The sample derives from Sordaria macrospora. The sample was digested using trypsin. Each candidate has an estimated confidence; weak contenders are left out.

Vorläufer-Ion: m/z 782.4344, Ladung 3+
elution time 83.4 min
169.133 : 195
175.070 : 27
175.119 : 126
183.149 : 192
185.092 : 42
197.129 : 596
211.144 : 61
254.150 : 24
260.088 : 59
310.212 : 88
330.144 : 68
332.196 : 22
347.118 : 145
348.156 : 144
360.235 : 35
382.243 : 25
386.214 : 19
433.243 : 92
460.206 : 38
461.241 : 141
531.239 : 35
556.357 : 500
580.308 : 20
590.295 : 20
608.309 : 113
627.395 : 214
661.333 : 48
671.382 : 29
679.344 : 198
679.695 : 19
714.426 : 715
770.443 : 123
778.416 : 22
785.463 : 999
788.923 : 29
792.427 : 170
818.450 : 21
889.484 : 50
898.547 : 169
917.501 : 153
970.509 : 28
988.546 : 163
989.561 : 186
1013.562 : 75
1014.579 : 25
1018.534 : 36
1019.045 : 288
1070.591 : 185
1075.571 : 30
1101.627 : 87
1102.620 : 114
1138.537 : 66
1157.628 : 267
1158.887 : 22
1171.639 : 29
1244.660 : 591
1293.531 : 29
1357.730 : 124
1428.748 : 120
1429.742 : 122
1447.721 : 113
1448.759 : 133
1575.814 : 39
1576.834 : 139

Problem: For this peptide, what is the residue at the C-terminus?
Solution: Arginine, symbol R.

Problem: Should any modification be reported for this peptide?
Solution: None.

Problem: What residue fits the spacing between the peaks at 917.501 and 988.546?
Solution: Measured gap 71.045 versus residue mass 71.037: a match to alanine (A).

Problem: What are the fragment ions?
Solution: 175.119 y1, 360.235 y3, 556.357 y5, 627.395 y6, 714.426 y7, 785.463 y8, 898.547 y9, 1013.562 y10, 1070.591 y11, 1157.628 y12, 1244.660 y13, 1357.730 y14, 1018.534 y20++, 197.129 b2, 310.212 b3, 770.443 b7, 917.501 b8, 988.546 b9, 1101.627 b10, 1429.742 b14-H2O, 169.133 a2, 175.070 internal SS, 183.149 internal PI-CO, 185.092 internal PS, 211.144 internal PI, 254.150 internal PVG, 260.088 internal SGD, 330.144 internal PSY-H2O, 332.196 internal LFA, 347.118 internal SSGD, 348.156 internal PSY, 382.243 internal PVGK, 461.241 internal IPSY, 608.309 internal PSYLF, 679.344 internal PSYLFA

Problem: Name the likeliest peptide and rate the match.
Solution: VPIPSYLFALSSGDIASAPVGKR (confidence 99%)

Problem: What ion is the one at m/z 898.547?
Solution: The ion y9 accounts for m/z 898.547: the last 9 residues (IASAPVGKR), charge 1+.

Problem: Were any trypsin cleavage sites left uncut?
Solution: Yes, 1; the enzyme did not cut after K22.

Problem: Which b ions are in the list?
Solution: b2, b3, b7, b8, b9 and b10.